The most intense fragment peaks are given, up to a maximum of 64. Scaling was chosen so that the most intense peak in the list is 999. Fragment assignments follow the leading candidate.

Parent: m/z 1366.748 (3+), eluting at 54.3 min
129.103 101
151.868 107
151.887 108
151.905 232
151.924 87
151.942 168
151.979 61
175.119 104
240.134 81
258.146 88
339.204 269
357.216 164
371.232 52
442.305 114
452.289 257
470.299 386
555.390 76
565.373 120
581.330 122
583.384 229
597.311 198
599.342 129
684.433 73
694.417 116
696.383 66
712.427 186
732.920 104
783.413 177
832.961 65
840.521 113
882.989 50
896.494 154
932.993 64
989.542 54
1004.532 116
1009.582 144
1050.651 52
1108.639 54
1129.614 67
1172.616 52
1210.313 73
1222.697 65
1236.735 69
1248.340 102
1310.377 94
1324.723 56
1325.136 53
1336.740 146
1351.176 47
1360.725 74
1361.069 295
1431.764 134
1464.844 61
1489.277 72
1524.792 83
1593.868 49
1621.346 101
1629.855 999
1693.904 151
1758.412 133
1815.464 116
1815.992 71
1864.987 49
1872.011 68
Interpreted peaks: y1 +R 175.119; y5 597.311; y6 +V 696.383; y7 +S 783.413; y8 +L 896.494; y9 +I 1009.582; y10 +V 1108.639; y11 +N 1222.697; y12 +N 1336.740; y13 +K 1464.844; y13++ 732.920; y14 +E 1593.868; y15++ +A 832.961; y17 +AE 1864.987; y17++ 932.993; y18++ +I 989.542; y26++ 1431.764; y27++ +D 1489.277; y28++ +A 1524.792; y30++ +PI 1629.855; y32++ +EK 1758.412; b3 +GIS 258.146; b4 +V 357.216; b5 +L 470.299; b6 +I 583.384; b7 +E 712.427; b8 +K 840.521; b10 +PI 1050.651; b12 +AD 1236.735; b17++ 882.989; b19++ +NE 1004.532; y30-NH3++ 1621.346; b3-H2O 240.134; b4-H2O 339.204; b5-H2O 452.289; b6-H2O 565.373; b7-H2O 694.417; a5 442.305; a6 555.390; a7 684.433; p-H2O+++ 1360.725; p-NH3+++ 1361.069; IEK internal 371.232
Top candidate: GISVLIEKPIADTIENANEIIAEAEKNNVILSVGHVER
Match probability: 99%
Not ruled out: none in contention
Modified residues: none
Chemical formula: C179H301N49O60
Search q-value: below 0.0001
Protein: UDP-N-acetylglucosamine 3-dehydrogenase (MMP0352, Q6M0B9)
Taxon: Methanococcus maripaludis
Residues the ladder does not order: G1-S3, P9-I10, T13-A17, N18-E19, A22-E23, G34-E37

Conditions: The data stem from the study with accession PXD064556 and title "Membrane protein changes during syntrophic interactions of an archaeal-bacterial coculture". Species in the dataset: Nitratidesulfovibrio vulgaris str. Hildenborough and Methanococcus maripaludis S2. Recorded for this sample: treatment: monoculture; material: whole cells; medium: CCMA medium, anaerobic, 37 °C; time: stationary phase. Enzyme used for proteolysis: trypsin. Precursors were fragmented using HCD; instrument: Orbitrap Exploris 480.